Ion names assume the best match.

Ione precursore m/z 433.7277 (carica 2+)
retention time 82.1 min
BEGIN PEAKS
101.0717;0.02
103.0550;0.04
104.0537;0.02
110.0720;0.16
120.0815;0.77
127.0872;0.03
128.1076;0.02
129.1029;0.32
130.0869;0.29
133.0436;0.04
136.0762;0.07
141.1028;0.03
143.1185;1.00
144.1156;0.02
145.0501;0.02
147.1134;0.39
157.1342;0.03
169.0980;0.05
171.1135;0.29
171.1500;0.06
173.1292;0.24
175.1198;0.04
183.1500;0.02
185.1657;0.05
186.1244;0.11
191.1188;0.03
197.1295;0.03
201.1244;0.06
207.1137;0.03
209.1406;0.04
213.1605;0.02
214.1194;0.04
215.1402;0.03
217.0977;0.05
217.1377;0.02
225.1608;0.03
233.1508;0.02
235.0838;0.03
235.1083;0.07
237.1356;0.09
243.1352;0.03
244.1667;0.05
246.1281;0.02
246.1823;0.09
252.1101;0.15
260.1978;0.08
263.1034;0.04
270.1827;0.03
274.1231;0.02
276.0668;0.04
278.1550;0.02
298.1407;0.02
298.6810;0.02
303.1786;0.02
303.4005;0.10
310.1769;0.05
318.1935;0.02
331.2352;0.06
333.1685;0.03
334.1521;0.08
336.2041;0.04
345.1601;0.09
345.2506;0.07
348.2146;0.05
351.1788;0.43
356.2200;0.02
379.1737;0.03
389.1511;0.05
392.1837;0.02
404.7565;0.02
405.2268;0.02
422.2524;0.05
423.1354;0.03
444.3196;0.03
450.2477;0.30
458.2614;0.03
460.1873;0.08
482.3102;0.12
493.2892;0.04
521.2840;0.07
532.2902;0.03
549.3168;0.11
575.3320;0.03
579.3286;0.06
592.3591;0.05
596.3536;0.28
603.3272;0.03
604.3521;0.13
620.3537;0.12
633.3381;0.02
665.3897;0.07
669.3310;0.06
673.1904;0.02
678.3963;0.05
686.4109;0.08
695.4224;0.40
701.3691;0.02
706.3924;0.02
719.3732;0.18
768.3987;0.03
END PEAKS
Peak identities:
mz,ion
120.0815,F immonium
147.1134,y1
129.1029,y1-H2O
130.0869,y1-NH3
719.3732,y6
604.3521,y5
345.1601,internal C(+57.02)LA
260.1978,y2
460.1873,internal DC(+57.02)LA
235.1083,a2
331.2352,y3
389.1511,internal DC(+57.02)L
263.1034,b2
133.0436,C(cam) immonium
444.3196,y4
423.1354,b3
701.3691,y6-H2O
Match: FDC(+57.02)LALK 99%
Chemical formula: C39H63N9O11S | Precursor mass error: +4.7 ppm | Explained intensity: 29% | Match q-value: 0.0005 | Taxon: Drosophila melanogaster | Observed mass: 865.441 Da | Residues the ladder does not order: none

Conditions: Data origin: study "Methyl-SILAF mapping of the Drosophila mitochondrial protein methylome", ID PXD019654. The sample was obtained from Drosophila melanogaster. Cleavage enzyme: trypsin. Precursor fragmentation: HCD.